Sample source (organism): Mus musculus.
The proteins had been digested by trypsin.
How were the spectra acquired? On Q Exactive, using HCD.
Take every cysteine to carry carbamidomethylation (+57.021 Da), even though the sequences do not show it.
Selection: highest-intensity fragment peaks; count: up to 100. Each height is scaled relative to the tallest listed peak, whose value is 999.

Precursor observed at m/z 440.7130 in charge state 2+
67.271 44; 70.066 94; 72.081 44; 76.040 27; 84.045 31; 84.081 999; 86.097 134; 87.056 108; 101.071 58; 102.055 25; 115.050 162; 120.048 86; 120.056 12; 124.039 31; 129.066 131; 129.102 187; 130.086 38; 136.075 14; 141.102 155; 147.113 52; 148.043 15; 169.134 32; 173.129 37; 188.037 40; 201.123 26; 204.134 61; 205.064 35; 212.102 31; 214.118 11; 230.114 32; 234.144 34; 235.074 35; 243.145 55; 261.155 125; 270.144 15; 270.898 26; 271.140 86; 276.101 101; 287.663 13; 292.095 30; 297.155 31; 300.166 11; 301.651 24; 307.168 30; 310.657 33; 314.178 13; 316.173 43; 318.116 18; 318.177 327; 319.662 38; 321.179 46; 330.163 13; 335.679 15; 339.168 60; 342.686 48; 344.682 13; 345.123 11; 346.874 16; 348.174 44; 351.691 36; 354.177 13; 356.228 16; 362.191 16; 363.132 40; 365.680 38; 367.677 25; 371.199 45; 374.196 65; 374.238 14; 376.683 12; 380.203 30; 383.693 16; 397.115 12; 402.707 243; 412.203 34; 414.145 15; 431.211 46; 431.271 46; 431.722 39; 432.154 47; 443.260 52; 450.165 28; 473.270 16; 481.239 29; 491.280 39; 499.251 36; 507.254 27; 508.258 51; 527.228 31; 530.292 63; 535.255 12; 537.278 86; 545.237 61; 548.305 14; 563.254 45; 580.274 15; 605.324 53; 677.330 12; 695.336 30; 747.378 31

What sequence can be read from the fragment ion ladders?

A neutral mass of 879.411 Da follows from the precursor at m/z 440.7130 with charge 2+.

The y ladder begins at 19.018 (water plus a proton) and is read from the C-terminus:
y1 76.040: +57.022 = G
y(n) 318.177: +242.137 = tentatively E + L/I, or K + N, order unknown
y(n) 605.324: +287.147 = tentatively M + R, order unknown
Gap between the last y ion and the whole peptide (MH+): 275.09 = tentatively M(+15.99) + Q, order unknown

b ladder from the N-terminus, baseline proton = 1.007:
b(n) 129.066: +128.059 = tentatively Q, or A + G, order unknown
b(n) 276.101: +147.035 = M(+15.99)
b(n) 363.132: +87.031 = S
b(n) 450.165: +87.033 = S
b(n) 563.254: +113.089 = L/I
What is left from the last b ion to MH+ less water: 299.15 = tentatively L/I + W, order unknown

The steps fix [128.059 Da]M[+15.9949]SSL[242.137 Da]G, where a mass stands for residues that they leave open. Read L as L or I.

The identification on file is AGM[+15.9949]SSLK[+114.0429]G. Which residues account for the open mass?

128.059 = AG (calculated 128.059)
242.137 = K[+114.0429] (calculated 242.138)
Whole peptide: calculated 879.412 Da, measured 879.411.

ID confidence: 99%
Assignments: 76.040: y(1), 86.097: imm(L/I), 101.071: a(2), 129.066: b(2), 212.102: b(3)-CH4SO, 276.101: b(3), 300.166: y(2)-H2O, 318.177: y(2), 344.682: y(6)-CH4SO^2+, 345.123: b(4)-H2O, 363.132: b(4), 367.677: y(6)-H2O^2+, 376.683: y(6)^2+, 432.154: b(5)-H2O, 450.165: b(5), 499.251: b(6)-CH4SO, 535.255: a(6), 545.237: b(6)-H2O, 563.254: b(6), 605.324: y(5)